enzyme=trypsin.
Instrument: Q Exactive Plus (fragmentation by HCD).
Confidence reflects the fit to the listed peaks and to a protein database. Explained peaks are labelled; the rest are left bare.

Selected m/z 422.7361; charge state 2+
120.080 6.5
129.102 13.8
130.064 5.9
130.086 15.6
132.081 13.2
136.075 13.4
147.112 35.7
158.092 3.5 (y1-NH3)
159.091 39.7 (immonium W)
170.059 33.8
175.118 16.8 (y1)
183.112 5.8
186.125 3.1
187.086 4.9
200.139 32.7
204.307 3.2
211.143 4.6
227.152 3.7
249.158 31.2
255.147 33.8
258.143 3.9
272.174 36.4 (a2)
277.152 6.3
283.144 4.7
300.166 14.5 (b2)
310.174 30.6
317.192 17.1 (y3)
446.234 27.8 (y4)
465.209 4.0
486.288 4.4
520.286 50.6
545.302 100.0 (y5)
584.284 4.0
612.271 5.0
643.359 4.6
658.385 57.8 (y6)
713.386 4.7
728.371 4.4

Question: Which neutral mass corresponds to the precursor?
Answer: 843.458 Da; that is (m/z − 1.00728) times 2.

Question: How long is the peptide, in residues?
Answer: Residue count: 7.

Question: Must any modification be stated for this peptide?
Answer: No, none to report.

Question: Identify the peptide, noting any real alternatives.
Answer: WLVEAAR
Reliability: 99%

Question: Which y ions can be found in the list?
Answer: y1, y3, y4, y5 and y6.